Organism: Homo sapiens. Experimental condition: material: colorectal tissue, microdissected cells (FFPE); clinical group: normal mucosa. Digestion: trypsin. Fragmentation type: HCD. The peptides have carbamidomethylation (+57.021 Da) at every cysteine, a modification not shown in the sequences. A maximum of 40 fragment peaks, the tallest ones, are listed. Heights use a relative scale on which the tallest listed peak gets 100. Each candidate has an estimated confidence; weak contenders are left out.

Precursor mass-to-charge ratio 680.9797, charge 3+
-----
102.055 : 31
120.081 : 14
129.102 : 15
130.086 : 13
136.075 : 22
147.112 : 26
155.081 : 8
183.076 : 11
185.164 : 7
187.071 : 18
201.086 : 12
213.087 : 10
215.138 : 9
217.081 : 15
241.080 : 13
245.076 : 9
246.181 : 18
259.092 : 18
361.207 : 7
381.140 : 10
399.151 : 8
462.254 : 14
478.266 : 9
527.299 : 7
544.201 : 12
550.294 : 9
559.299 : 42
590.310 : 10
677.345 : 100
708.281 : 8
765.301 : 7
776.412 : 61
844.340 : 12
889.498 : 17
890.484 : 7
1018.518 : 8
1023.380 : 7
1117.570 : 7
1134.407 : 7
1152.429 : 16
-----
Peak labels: {"147.112": "y1", "246.181": "y2", "361.207": "y3", "462.254": "y4", "590.310": "y5", "677.345": "y6", "776.412": "y7", "889.498": "y8", "201.086": "b2", "708.281": "b6", "765.301": "b7", "1023.380": "b9", "1152.429": "b10", "129.102": "y1-H2O", "130.086": "y1-NH3", "183.076": "b2-H2O", "399.151": "b4-H2O", "102.055": "a1", "187.071": "int. GE", "217.081": "int. ES", "241.080": "int. EE-H2O", "259.092": "int. EE", "136.075": "imm. Y"}
Possible sequences: {"EAESYQGEEELVSQTDVK": 0.99}
Intensity explained: 72% | Bond coverage: 12 of 17